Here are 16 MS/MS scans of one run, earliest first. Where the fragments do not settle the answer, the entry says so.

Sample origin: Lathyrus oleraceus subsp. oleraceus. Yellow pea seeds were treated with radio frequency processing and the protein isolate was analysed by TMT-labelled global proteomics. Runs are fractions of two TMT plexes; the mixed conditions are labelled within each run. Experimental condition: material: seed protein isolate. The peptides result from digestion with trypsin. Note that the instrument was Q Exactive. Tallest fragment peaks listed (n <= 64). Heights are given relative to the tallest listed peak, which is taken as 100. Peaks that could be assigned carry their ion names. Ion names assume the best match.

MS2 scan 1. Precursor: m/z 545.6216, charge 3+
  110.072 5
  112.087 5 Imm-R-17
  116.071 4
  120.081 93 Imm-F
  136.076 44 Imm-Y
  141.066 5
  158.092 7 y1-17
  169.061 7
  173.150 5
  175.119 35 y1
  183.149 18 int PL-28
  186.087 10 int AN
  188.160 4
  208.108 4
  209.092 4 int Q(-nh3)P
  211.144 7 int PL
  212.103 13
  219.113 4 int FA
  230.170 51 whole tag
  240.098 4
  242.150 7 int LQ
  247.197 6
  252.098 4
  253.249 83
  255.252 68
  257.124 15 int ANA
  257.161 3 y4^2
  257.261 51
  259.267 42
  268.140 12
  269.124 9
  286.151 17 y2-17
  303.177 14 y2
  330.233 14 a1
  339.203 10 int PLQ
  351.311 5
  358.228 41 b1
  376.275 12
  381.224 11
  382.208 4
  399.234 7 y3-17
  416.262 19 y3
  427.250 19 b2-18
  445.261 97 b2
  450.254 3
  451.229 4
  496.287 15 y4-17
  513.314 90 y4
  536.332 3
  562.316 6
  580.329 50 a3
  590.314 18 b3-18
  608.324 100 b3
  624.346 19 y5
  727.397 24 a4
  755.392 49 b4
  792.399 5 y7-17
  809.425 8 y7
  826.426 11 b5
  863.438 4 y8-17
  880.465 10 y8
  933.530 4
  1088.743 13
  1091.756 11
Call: (tmt)-QSYFANAQ(-nh3)PLQR
Assignment confidence: 40%
Next best: (tmt)-QSYFAN(-nh3)AQPLQR (35%)
Positional isomers that this scan does not fully resolve.

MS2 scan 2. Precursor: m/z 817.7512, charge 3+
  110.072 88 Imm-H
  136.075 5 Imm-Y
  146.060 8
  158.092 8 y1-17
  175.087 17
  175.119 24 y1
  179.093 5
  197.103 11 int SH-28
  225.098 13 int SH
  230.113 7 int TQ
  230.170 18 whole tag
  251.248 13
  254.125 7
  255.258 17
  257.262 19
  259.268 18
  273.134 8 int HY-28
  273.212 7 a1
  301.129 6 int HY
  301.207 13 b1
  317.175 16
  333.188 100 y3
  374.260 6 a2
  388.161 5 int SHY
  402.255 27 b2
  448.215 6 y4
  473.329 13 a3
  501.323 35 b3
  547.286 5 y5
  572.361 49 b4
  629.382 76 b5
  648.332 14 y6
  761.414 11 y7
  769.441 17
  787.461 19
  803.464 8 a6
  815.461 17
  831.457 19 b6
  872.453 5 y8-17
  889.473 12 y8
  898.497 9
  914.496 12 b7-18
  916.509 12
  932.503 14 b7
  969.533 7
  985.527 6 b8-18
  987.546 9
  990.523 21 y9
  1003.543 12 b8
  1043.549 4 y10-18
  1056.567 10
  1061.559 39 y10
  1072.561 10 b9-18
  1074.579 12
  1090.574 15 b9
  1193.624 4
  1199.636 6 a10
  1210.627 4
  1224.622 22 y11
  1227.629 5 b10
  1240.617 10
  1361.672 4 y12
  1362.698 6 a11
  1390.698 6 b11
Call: (tmt)-ATVAGW(ox)TASHYATQLTVDGTR
Assignment confidence: 45%
Next best: (tmt)-ATVAGWTASH(ox)YATQLTVDGTR (25%)
Positional isomers that this scan does not fully resolve.

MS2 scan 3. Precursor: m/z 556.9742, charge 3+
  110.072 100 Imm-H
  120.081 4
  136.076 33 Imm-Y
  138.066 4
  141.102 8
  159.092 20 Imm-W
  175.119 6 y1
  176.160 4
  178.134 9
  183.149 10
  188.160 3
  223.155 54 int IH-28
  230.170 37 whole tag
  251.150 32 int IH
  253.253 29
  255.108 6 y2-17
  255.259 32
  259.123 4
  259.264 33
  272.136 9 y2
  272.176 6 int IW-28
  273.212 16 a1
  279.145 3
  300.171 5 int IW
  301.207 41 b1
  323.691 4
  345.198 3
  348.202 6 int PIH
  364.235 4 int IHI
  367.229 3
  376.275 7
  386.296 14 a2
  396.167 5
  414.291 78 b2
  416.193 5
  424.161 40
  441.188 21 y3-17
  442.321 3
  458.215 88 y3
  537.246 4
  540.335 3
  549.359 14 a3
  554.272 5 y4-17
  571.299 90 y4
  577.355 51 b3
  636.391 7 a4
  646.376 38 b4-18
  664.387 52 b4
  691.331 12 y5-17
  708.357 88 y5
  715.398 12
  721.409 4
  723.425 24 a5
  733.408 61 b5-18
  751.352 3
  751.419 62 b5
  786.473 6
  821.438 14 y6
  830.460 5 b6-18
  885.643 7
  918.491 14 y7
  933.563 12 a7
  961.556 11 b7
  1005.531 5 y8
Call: (tmt)-ALYSSPIHIWD(-h2o)R
Assignment confidence: 90%
Calculated mass: 1667.8987 Da
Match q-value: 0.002
Residues the ladder does not order: none

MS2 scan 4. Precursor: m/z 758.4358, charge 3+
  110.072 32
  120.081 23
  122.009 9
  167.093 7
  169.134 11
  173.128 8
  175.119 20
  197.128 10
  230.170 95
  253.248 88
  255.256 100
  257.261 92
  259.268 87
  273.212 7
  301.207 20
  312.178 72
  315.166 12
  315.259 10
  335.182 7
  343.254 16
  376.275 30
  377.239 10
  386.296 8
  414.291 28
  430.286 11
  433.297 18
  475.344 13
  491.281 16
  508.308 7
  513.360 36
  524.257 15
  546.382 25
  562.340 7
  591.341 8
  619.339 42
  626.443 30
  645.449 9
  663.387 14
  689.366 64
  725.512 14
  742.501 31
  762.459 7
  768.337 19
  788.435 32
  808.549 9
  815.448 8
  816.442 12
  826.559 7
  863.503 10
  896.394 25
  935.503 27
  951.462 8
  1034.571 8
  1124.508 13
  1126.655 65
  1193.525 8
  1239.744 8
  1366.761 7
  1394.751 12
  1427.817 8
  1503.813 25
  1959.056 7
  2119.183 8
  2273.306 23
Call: none found

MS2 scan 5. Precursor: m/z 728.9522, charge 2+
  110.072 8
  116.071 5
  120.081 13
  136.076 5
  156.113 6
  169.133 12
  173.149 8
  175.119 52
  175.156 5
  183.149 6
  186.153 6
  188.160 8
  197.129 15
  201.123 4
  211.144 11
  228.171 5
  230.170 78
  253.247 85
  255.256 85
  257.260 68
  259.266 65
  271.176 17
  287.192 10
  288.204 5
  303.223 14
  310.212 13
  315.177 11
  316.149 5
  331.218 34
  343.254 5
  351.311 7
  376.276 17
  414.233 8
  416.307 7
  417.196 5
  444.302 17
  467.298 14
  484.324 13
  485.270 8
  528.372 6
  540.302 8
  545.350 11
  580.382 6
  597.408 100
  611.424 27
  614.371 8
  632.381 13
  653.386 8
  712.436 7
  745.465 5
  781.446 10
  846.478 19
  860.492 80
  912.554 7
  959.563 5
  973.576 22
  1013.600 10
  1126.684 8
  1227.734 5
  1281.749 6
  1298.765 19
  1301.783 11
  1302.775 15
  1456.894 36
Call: no peptide assigned

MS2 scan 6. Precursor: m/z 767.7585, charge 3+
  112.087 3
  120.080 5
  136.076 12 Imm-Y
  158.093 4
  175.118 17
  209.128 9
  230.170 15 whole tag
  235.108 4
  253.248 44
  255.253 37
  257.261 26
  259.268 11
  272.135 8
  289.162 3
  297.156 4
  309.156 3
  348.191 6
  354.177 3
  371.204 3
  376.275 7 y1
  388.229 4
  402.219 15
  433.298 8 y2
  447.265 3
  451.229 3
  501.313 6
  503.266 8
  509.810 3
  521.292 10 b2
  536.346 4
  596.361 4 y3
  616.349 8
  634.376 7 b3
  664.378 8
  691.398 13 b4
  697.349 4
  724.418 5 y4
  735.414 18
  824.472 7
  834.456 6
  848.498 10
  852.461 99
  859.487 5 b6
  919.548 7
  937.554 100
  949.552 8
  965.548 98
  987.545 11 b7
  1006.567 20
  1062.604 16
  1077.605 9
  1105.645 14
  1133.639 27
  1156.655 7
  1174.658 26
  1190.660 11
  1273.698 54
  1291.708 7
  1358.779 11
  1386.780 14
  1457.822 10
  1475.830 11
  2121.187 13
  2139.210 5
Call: (tmt)-YQIGPAQIEALYQYGK(tmt) at M+1
Assignment confidence: 85%
Calculated mass: 2299.2618 Da
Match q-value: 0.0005
Residues the ladder does not order: Y1-Q2, P5-A6, I8-Y12

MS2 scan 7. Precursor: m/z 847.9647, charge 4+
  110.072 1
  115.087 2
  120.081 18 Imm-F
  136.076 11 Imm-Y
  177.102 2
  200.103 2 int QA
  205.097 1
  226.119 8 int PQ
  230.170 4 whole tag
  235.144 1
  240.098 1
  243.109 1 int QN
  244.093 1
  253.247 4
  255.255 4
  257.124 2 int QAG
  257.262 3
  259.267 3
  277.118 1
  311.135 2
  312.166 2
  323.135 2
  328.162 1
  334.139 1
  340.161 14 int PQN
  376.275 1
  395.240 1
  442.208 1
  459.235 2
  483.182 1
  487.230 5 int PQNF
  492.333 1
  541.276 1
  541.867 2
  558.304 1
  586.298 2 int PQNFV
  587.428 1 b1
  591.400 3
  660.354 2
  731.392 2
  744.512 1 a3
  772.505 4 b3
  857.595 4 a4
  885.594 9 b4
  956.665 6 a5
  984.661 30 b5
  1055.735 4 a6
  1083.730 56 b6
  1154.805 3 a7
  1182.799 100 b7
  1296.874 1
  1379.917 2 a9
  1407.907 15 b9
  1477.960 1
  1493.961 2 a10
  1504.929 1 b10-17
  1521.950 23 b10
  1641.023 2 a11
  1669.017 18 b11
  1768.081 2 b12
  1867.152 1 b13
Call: (tmt)-K(tmt)GQLVVVPQNFVVAEQAGEEEGLEYVV
Assignment confidence: 90%
Calculated mass: 3387.8332 Da
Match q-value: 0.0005
Residues the ladder does not order: G2-Q3, P8-Q9, A14-V27

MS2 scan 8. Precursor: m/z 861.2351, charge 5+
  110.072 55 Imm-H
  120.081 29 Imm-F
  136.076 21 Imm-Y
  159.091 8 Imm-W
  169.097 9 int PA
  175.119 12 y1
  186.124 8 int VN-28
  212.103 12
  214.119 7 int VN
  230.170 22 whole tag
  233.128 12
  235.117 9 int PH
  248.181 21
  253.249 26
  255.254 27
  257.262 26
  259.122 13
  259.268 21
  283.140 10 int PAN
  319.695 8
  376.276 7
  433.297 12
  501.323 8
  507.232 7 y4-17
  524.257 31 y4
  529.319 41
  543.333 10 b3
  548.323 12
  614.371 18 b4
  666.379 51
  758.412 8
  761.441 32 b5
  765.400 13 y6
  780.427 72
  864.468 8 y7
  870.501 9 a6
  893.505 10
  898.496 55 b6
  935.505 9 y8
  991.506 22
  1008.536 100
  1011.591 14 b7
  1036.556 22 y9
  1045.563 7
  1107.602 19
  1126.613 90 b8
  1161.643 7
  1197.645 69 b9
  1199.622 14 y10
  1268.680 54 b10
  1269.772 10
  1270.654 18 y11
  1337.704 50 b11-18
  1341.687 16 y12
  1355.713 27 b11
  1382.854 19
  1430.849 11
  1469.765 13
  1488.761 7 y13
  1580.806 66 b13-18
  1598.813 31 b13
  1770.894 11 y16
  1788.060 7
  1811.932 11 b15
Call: (tmt)-ALEAFHLDAASWGVNVQPYSGSPANFAAYTAVLQPHDR at M+2
Assignment confidence: 90%
Calculated mass: 4299.1340 Da
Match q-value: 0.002
Residues the ladder does not order: A1-E3, W12-G13, V14-N15, V16-S22, P23-N25, L33-Q34, P35-D37

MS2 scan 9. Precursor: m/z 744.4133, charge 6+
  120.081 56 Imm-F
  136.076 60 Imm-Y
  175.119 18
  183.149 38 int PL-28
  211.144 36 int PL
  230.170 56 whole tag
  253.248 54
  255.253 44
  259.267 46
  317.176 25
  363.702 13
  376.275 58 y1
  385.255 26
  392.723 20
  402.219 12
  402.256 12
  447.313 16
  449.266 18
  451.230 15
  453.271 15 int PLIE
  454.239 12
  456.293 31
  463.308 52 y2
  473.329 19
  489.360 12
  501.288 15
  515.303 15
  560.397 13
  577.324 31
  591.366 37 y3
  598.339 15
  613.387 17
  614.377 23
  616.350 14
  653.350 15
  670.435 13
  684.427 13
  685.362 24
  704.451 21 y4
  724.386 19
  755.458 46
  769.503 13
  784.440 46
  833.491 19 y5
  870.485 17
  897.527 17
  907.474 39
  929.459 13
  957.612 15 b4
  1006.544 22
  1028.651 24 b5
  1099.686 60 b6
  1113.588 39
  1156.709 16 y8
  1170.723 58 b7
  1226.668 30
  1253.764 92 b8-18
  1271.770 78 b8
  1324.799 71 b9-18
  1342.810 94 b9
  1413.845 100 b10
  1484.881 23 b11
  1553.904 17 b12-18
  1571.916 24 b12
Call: (tmt)-K(tmt)QELAAATAAASNLSVEDDPLAVN(deam)YGFVPLIEIQSK(tmt)
Assignment confidence: 45%
Next best: (tmt)-K(tmt)QELAAATAAASNLSVEDDPLAVNYGFVPLIEIQSK(tmt) at M+1 (25%); (tmt)-K(tmt)QELAAATAAASN(deam)LSVEDDPLAVNYGFVPLIEIQSK(tmt) (20%)
A deamidated peptide is hard to tell from a heavier isotope of the unmodified one.

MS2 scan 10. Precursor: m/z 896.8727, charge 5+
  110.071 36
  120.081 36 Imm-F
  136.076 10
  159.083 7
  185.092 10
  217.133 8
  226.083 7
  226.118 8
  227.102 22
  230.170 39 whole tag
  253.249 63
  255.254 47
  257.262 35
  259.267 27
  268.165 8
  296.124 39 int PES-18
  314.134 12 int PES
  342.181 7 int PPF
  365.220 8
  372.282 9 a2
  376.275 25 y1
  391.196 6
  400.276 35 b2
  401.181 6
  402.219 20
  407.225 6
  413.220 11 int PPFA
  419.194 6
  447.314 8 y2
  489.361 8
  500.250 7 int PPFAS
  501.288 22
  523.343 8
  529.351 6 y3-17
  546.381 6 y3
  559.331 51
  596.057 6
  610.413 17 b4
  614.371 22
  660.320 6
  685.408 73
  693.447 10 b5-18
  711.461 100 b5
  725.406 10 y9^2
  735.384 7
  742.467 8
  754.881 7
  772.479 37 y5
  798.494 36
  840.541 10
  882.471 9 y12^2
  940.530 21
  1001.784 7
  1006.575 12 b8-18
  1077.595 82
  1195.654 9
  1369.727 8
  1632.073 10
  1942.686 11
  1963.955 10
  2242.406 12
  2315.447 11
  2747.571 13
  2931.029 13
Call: [+229.1629]-GLPLTPESLATLPPFASISFNTDDANEGNC[+45.9877]K[+229.1629]PEVAK[+229.1629] at M+3
Assignment confidence: 75%
Next best: [+229.1629]-GLPLTPESLATLPPFASISFN[+0.9840]TDDANEGNC[+45.9877]K[+229.1629]PEVAK[+229.1629] at M+2 (10%)
A deamidated peptide is hard to tell from a heavier isotope of the unmodified one.

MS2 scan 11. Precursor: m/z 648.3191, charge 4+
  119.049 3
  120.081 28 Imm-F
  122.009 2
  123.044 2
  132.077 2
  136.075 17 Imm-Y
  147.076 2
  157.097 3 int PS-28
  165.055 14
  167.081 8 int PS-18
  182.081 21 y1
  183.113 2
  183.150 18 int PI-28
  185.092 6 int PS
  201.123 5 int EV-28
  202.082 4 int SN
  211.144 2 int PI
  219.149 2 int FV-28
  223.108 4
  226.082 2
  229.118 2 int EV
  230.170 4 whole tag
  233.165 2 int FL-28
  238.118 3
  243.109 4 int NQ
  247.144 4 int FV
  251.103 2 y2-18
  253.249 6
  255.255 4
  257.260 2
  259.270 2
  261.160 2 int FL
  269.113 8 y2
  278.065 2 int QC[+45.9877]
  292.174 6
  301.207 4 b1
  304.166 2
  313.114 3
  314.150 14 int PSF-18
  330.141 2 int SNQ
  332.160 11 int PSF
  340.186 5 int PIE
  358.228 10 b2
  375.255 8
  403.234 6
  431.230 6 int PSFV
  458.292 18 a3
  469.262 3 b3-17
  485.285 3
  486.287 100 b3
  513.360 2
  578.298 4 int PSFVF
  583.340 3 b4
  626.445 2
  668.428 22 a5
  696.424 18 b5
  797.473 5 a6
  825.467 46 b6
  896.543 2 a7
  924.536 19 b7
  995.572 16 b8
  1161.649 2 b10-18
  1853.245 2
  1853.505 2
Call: [+229.1629]-AGQPIEVAPSFVFLASNQC[+45.9877]SSY
Assignment confidence: 90%

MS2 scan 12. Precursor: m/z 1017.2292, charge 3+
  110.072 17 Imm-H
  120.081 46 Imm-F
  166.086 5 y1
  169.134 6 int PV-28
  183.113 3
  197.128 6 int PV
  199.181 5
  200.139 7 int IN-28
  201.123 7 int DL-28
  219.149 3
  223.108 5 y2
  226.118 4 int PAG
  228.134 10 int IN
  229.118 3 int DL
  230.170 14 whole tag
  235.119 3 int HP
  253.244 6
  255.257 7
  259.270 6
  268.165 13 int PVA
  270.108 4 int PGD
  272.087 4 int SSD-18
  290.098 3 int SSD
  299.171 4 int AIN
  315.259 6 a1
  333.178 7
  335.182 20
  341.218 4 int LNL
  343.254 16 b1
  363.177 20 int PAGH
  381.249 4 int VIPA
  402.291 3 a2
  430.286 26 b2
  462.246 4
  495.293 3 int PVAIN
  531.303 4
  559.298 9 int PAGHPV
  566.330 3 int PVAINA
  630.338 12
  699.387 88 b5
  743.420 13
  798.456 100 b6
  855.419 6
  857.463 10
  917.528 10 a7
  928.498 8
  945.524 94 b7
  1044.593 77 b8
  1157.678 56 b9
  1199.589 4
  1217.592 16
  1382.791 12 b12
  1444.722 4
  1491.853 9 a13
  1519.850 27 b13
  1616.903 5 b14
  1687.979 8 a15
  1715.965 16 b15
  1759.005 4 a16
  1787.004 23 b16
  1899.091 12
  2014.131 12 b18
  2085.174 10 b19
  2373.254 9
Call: (tmt)-LSPGDVFVIPAGHPVAINASSDLNLIGF
Assignment confidence: 99%
Calculated mass: 3048.6487 Da
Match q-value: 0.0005
Residues the ladder does not order: P3-D5, P10-G12, I17-N18, S20-I26

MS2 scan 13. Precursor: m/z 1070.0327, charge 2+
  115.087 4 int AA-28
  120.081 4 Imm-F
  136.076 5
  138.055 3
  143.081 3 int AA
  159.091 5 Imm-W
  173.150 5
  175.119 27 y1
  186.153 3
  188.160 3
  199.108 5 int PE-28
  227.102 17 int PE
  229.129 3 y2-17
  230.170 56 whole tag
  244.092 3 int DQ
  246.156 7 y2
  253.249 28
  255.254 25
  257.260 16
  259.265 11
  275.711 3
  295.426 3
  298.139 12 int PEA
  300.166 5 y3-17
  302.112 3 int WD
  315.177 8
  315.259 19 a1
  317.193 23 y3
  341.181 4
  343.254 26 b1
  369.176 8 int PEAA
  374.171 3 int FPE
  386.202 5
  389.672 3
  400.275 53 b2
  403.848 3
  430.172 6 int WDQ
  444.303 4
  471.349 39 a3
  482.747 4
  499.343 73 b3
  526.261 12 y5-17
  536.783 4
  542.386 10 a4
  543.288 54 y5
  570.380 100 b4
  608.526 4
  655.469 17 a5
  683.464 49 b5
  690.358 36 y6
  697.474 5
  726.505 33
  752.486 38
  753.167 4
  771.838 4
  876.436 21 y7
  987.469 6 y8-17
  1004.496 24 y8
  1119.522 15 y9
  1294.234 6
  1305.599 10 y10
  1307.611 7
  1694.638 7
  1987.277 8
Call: [+229.1629]-IGVAIC[+45.9877]WDQWFPEAAR at M+2
Assignment confidence: 90%

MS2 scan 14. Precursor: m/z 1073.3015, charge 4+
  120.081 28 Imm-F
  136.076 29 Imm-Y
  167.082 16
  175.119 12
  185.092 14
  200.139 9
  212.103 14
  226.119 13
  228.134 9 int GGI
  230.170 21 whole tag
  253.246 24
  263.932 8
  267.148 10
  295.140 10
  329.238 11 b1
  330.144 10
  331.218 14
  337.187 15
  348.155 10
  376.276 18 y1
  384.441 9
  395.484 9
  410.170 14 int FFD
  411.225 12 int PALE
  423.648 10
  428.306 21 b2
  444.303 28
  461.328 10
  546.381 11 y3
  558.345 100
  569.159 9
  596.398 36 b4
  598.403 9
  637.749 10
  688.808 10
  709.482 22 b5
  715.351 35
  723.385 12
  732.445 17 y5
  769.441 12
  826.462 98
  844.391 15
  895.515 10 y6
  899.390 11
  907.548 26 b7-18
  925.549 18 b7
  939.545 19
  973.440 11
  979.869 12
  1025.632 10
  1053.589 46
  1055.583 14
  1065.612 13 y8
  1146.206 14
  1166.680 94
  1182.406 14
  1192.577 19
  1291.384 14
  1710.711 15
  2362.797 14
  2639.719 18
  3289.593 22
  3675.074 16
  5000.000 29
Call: (tmt)-VVPALESVFFDLNFTPNEFDSFDEVHGLYEGGIK(tmt)
Assignment confidence: 90%
Calculated mass: 4289.1614 Da
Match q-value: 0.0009
Residues the ladder does not order: P3-A4, E6-S7, V8-H26, G27-L28, E30-G31, G32-I33

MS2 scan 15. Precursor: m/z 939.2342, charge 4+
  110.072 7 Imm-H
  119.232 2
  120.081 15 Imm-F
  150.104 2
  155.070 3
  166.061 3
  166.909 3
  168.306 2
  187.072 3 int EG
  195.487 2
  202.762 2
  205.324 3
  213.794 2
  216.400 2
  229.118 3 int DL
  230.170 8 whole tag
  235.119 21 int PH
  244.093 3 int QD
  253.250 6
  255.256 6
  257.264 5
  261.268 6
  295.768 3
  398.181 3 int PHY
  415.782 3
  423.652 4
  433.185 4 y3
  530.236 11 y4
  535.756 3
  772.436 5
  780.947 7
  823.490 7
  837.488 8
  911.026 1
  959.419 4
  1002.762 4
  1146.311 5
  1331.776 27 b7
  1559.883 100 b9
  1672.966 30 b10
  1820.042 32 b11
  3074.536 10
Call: [+229.1629]-K[+229.1629]YPQLQDLDLFVSC[+45.9877]VEINEGALMLPHYN
Assignment confidence: 60%

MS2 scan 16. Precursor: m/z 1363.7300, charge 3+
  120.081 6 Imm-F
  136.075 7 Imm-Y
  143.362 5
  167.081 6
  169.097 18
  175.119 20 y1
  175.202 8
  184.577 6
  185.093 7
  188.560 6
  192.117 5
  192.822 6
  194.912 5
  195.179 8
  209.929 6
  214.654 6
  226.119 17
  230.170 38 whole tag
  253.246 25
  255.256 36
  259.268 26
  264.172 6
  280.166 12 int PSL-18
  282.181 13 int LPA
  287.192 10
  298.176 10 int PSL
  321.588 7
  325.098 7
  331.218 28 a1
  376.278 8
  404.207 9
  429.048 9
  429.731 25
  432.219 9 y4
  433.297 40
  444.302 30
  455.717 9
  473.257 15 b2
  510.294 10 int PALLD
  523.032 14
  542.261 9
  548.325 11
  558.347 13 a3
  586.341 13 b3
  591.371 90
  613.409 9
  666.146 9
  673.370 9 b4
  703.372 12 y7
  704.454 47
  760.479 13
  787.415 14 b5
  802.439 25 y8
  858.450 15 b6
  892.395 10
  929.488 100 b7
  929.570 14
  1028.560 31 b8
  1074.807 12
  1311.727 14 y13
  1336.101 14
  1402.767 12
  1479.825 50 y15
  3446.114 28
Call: (tmt)-ENISNAAVMIQPSLISYSFNSLPAPALLDVASIAADR at M+1
Assignment confidence: 85%
Calculated mass: 4087.1503 Da
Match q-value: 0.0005
Residues the ladder does not order: E1-N2, M9-L22, P23-A24, P25-D29, A31-I33, A34-D36